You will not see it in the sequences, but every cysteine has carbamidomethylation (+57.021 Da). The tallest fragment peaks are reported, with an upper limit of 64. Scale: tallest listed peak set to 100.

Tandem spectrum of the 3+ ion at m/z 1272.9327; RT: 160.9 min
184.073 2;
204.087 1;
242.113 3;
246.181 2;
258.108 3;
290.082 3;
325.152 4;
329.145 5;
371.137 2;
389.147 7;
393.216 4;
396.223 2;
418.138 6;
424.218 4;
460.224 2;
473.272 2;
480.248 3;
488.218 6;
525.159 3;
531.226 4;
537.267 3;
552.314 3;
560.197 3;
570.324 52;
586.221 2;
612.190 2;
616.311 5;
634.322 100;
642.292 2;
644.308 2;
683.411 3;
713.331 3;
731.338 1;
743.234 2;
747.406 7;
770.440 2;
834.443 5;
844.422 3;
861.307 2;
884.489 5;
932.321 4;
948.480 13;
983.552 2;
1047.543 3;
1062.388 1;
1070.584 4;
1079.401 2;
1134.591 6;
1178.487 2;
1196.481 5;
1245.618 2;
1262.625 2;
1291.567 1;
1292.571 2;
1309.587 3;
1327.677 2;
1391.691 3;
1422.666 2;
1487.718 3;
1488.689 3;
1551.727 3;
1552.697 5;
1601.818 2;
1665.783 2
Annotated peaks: 246.181 [y2], 393.216 [y3], 480.248 [y4], 537.267 [y5], 634.322 [y6], 747.406 [y7], 834.443 [y8], 948.480 [y9], 1047.543 [y10], 1134.591 [y11], 1262.625 [y12], 1391.691 [y13], 1551.727 [y14], 560.197 [b6], 1196.481 [b12], 1309.587 [b13], 1422.666 [b14], 473.272 [y5-CH4SO], 570.324 [y6-CH4SO], 616.311 [y6-H2O], 683.411 [y7-CH4SO], 770.440 [y8-CH4SO], 983.552 [y10-CH4SO], 1070.584 [y11-CH4SO], 1245.618 [y12-NH3], 1327.677 [y13-CH4SO], 1487.718 [y14-CH4SO], 861.307 [b9-H2O], 1079.401 [b11-H2O], 1178.487 [b12-H2O], 1291.567 [b13-H2O], 1292.571 [b13-NH3], 242.113 [internal PGS], 258.108 [internal QE], 290.082 [internal CE], 329.145 [internal QEA], 371.137 [internal MQE-H2O], 389.147 [internal MQE], 418.138 [internal CEQ], 488.218 [internal PGSM(+15.99)V], 531.226 [internal LCEQ]
First choice: GSDNDASMTAFVLIAMQEASLLCEQSVNSLPGSM(+15.99)VK
Est. probability: 0.90
Modified residues: oxidation on M34; Precursor error: +1.0 ppm; Bond coverage: 17 of 35; Order taken from the database: G1-A6, S7-V12, A15-L22, V35-K36

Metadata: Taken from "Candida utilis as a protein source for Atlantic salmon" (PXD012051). Taxon: Salmo salar. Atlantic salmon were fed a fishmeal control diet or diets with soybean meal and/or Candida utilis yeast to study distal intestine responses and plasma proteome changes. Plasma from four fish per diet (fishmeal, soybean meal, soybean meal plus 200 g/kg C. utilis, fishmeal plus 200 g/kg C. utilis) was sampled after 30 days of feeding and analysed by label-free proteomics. The sample: material: blood plasma. The proteins were cleaved with trypsin. Instrument = Q Exactive.